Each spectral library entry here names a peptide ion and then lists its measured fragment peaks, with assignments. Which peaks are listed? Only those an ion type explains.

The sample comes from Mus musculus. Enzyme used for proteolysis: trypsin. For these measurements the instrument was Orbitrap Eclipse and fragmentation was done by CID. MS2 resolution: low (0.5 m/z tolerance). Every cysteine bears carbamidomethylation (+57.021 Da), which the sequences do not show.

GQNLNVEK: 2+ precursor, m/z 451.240
147.11, 36 "y1"
169.05, 106 "b2-17"
186.06, 235 "b2"
258.15, 27 "y2-18"
276.15, 69 "y2"
300.12, 72 "b3"
375.19, 47 "y3"
385.19, 29 "a4"
413.21, 78 "b4"
414.22, 21 "b4+i"
442.70, 759 "prec-18(2+)"
443.18, 236 "prec-17(2+)"
489.24, 146 "y4"
490.25, 23 "y4+i"
527.24, 30 "b5"
602.35, 139 "y5"
603.44, 26 "y5+i"
609.27, 37 "b6-17"
626.36, 68 "b6"
627.25, 18 "b6+i"
716.42, 999 "y6"
717.41, 196 "y6+i"
738.26, 51 "b7-17"
755.37, 122 "b7"
756.32, 36 "b7+i"
Match probability: 99%

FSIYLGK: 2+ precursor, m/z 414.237
204.10, 41 "y2"
207.07, 262 "a2"
235.06, 438 "b2"
317.17, 65 "y3"
330.13, 122 "b3-18"
348.05, 89 "b3"
405.16, 784 "prec-18(2+)"
480.21, 406 "y4"
481.35, 68 "y4+i"
593.40, 999 "y5"
680.42, 355 "y6"
681.40, 75 "b6"
Match probability: 99%